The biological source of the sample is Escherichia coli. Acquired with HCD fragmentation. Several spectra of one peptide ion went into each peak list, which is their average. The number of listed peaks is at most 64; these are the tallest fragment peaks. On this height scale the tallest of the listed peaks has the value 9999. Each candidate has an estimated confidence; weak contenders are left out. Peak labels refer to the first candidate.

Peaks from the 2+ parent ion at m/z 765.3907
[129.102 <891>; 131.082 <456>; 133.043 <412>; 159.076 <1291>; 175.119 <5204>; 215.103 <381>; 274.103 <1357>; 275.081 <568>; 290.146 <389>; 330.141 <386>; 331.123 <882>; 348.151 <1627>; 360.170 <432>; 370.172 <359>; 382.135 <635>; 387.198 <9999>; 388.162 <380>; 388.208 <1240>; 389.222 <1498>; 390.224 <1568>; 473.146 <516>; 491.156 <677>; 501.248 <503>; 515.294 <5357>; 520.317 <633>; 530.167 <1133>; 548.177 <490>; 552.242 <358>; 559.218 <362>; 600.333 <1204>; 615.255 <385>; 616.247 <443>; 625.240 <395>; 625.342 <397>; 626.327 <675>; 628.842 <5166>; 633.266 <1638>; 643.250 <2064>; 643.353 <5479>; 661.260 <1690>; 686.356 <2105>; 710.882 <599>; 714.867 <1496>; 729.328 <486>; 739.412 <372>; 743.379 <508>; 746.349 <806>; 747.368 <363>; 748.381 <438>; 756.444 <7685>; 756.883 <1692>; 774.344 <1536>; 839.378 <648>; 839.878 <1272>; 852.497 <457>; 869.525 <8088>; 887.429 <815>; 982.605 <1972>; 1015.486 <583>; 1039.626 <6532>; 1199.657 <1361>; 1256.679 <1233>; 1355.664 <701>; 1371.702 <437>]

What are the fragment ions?
387.198: y3, 869.525: y7, 1039.626: y9, 643.353: y5, 515.294: y4, 175.119: y1, 628.842: y11 2+, 686.356: y12 2+, 643.250: b7-H2O, 982.605: y8, 756.883: p-NH3 2+, 661.260: b7, 633.266: a7, 774.344: b8, 714.867: y13 2+, 1199.657: y10, 274.103: b3, 159.076: b2, 388.208: y3 isotope, 1256.679: y11, 600.333: y10 2+, 530.167: b6-H2O, 331.123: b4, 887.429: b9, 746.349: a8, 1355.664: b13, 491.156: b5, 626.327: y5-NH3, 520.317: y9 2+, 1015.486: b10, 275.081: int. GC[Carbamidomethyl]G, 473.146: b5-H2O, 548.177: b6, 852.497: y7-NH3, 131.082: a2, 1371.702: y12, 133.043: imm. C(cam), 625.342: y5-H2O, 290.146: y2, 388.162: int. GC[Carbamidomethyl]GL, 739.412: y6-NH3, 370.172: y3-NH3

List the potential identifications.
- TGDGC[Carbamidomethyl]GLLLQKPDR, probability 0.99

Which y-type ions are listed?
y1, y2, y3, y4, y5, y7, y8, y9, y10, y11, y12 and y13.